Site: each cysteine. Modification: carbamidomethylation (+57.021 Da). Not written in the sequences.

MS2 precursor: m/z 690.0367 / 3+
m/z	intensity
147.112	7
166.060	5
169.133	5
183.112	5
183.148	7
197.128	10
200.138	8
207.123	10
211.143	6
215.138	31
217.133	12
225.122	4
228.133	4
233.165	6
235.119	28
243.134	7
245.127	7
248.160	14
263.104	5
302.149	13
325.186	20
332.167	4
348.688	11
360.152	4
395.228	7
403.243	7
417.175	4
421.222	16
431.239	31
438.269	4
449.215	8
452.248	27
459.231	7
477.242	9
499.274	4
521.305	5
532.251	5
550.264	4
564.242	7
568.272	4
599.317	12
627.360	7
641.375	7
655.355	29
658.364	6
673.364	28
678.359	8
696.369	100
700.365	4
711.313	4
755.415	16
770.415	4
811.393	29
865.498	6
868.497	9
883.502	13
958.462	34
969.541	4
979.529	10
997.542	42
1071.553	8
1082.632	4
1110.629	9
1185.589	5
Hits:
1) GGIPHPVPLELFDPFGFTK (firm)
PTMs: none
Formula: C101H146N22O25
Share of listed intensity explained: 76%
Bonds covered: 14 of 18
Protein match: Chlorophyll a-b binding protein, chloroplastic (PANT1444_LOCUS2378, A0A7S0E0K2)
Residues: 69-87
Protein's organism: Phaeocystis antarctica
Neutral mass: 2067.088 Da
Order taken from the database: G1-I3, H5-V7
Peak annotations:
* 147.11 = y1
* 169.13 = int(PV-CO)
* 183.15 = int(IP-CO)
* 197.13 = int(PV)
* 200.14 = a3
* 207.12 = int(PH-CO)
* 211.14 = int(IP)
* 215.14 = int(LE-CO)
* 217.13 = int(PF-CO)
* 225.12 = int(LE-H2O)
* 228.13 = b3
* 235.12 = int(PH)
* 243.13 = int(LE)
* 245.13 = int(PF)
* 248.16 = y2
* 263.10 = int(FD)
* 302.15 = int(PFG)
* 325.19 = b4
* 348.69 = y6++
* 360.15 = int(FDP)
* 395.23 = y3
* 417.18 = int(DPFG)
* 431.24 = int(PHPV)
* 449.22 = int(PFGF)
* 452.25 = y4
* 499.27 = b10++
* 550.26 = int(PFGFT)
* 599.32 = y5
* 641.38 = int(PHPVPL)
* 658.36 = b7
* 678.36 = y6-H2O
* 696.37 = y6
* 755.42 = b8
* 811.39 = y7
* 868.50 = b9
* 958.46 = y8
* 969.54 = a10
* 979.53 = b10-H2O
* 997.54 = b10
* 1071.55 = y9
* 1082.63 = a11
* 1110.63 = b11

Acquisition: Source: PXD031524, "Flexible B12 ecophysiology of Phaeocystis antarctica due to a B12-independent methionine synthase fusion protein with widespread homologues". Sampled organism(s): Phaeocystis antarctica. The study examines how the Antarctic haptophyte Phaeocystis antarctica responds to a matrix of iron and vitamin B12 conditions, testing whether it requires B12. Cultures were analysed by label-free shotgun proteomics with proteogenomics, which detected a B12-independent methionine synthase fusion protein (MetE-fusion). The digest was prepared with trypsin. Instrument: Q Exactive.